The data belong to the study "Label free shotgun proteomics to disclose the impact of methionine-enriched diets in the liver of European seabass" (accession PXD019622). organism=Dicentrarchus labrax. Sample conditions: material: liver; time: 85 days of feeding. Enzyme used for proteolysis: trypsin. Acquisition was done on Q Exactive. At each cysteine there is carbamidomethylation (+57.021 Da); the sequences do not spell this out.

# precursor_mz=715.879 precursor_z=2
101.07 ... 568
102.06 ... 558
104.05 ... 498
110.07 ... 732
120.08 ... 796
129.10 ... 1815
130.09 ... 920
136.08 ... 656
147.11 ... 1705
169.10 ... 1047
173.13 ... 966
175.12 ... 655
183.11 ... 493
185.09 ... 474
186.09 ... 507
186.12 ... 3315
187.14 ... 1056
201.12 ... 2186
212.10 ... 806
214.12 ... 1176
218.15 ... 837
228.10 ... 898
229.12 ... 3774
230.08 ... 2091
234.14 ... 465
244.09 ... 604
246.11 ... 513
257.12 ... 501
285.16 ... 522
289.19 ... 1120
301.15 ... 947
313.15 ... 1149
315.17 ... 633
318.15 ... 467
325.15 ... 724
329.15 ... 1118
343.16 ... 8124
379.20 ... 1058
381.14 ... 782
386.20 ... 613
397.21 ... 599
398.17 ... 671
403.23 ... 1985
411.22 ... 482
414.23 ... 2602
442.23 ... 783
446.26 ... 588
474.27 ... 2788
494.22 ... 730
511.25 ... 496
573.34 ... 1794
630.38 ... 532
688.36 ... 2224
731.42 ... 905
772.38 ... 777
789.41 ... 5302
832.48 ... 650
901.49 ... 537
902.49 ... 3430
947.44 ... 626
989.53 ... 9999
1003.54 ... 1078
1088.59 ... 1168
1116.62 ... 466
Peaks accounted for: [(147.11, "y1 +K"), (218.15, "y2 +A"), (289.19, "y3 +A"), (403.23, "y4 +N"), (474.27, "y5 +A"), (573.34, "y6 +V"), (688.36, "y7 +D"), (789.41, "y8 +T"), (902.49, "y9 +L"), (989.53, "y10 +S"), (1088.59, "y11 +V"), (229.12, "b2 +ID"), (343.16, "b3 +N"), (442.23, "b4 +V"), (129.10, "y1-H2O"), (130.09, "y1-NH3"), (386.20, "y4-NH3"), (772.38, "y8-NH3"), (325.15, "b3-H2O"), (511.25, "b5-H2O"), (201.12, "a2"), (315.17, "a3"), (414.23, "a4"), (186.09, "internal AN"), (186.12, "internal NV-CO"), (214.12, "internal NV"), (230.08, "internal DN"), (257.12, "internal ANA"), (285.16, "internal VAN"), (301.15, "internal NVS"), (329.15, "internal DNV")]
Suggested sequence: IDNVSLTDVANAAK
Confidence: 99%
Close rivals: none close
Modifications: none
Calculated monoisotopic mass: 1429.7413 Da
Intensity explained: 74%
Cleavages seen: 12 of 13
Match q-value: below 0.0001
Observed mass: 1429.743 Da
Residues the ladder does not order: I1-D2